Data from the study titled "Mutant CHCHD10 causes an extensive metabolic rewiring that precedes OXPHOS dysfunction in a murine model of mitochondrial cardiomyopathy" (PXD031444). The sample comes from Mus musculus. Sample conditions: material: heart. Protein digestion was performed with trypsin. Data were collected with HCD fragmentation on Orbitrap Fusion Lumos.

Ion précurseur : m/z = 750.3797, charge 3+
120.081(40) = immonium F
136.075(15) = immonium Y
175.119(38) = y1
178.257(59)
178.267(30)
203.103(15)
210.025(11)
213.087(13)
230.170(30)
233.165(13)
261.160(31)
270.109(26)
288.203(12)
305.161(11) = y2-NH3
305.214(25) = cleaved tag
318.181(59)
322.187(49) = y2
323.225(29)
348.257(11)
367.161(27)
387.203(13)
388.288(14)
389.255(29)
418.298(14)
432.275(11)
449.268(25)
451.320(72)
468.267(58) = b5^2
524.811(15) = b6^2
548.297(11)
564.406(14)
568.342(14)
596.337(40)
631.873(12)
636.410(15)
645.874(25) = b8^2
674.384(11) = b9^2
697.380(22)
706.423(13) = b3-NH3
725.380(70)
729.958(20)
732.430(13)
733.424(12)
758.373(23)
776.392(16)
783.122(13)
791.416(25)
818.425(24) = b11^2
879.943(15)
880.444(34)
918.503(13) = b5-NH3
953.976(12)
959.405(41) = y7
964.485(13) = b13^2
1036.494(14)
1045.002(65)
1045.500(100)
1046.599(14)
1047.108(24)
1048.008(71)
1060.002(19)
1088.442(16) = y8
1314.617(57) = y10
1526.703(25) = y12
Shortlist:
- (tmtpro)-YRVPDLLEGC(cam)QYEFR, fairly confident, 90%
Mods: a TMTpro tag on the N-terminus and carbamidomethylation on C10
Monoisotopic mass: 2248.1271 Da
Matched intensity: 28%
Bond coverage: 9 of 14
Source protein: Titin (Ttn, A2ASS6)
Protein positions: 18860-18874
Protein's organism: Mus musculus
Measured neutral mass: 2248.117 Da
Order taken from the database: Y1-V3, P4-D5, C10-Q11, Y12-E13